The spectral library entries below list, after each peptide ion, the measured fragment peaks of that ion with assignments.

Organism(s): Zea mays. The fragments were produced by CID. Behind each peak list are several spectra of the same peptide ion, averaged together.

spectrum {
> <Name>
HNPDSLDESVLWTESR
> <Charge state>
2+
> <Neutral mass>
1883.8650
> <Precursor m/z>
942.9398
     Mass    height     label
-----------------------------
  207.085        32
  244.164        34
  252.109        47        b2
  288.141        43
  289.087        52
  331.143        48    b3-H2O
  435.217        28
  556.321        26
  573.276        31
  597.278        23
  642.258        37
  658.795        42
  660.355        35
  664.290        24        b6
  678.310        23        y5
  684.153        32
  704.268        20
  759.182        25
  771.333        30
  779.330        52        b7
  788.299        40
  792.406        39
  794.303        34
  801.308        44
  805.297        38
  822.332        23
  823.386        24
  826.422        26
  842.363        49
  865.376        21 y15-H2O^2
  866.400        60
  874.401        77     y15^2
  876.410        38
  890.465        58        y7
  912.924        34
  915.056        39
  926.833        28
  934.418        32 parent-NH3^2
  934.917       100
  935.948        42
  936.368        41
  944.629        30
  946.344        24
  947.153        32
  967.397        26
  977.496        54        y8
  979.447        26
  994.430        43
 1003.370        28
 1012.546        20
 1092.521        28
 1097.366        21
 1106.552        39        y9
 1127.030        40
 1161.552        20
 1188.554        26
 1207.525        28       b11
 1221.573        23       y10
 1271.512        21
 1283.393        33
 1421.683        34       y12
 1460.678        24
 1633.756        59       y14
 1635.765        31
}
Probability correct: 99%

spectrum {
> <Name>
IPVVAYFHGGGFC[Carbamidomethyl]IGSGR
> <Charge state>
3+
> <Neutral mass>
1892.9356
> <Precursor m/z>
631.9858
     Mass    height     label
-----------------------------
  367.227        10 PVVA internal
  376.188        12        y4
  505.775        16
  552.743        13     y11^2
  569.275        56
  594.283       100     y17^3
  649.297        15        y6
  676.879        10
  682.357        58
  706.344        17
  707.811        15     y13^2
  725.410        17
  743.330        40     y14^2
  792.863        75     y15^2
  826.451        44
  841.426        17
  842.395        57     y16^2
  869.438        20
  890.920        45     y17^2
  910.405        13        y9
  927.505        20        b8
  967.428        38       y10
 1028.548        29
}
Probability correct: 99%